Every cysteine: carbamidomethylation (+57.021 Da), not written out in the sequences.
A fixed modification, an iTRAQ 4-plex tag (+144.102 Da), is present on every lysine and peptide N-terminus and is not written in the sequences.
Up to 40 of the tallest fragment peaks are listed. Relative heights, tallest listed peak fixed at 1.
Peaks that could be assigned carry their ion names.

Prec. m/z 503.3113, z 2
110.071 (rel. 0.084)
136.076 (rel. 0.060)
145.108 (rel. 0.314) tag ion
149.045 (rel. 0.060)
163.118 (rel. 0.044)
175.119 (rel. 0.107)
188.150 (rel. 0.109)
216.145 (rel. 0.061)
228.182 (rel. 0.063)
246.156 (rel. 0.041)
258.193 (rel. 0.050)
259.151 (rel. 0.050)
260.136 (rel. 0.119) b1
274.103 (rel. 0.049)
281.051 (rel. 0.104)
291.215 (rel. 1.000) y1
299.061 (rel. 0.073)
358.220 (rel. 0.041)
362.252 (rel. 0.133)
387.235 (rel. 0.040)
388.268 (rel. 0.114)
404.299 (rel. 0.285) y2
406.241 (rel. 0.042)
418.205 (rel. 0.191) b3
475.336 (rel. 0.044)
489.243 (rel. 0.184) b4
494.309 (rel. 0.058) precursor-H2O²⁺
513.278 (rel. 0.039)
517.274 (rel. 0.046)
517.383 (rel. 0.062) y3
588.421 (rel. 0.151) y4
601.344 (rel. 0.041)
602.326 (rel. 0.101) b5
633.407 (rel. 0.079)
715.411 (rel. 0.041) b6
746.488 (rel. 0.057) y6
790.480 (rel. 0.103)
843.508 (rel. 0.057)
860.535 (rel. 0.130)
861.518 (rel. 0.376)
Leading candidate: DSAALLK
Reliability: 45%
Other candidates: ASDALLK, 25%
Different peptides fit this precursor.

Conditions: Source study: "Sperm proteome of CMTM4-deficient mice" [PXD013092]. The analysed material came from Mus musculus. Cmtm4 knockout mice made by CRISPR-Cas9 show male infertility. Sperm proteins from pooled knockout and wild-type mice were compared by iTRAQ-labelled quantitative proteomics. Experimental condition: material: sperm; itraq mix: Cmtm4 knockout and wild type. Proteins were cut into peptides with trypsin. Source instrument: Q Exactive.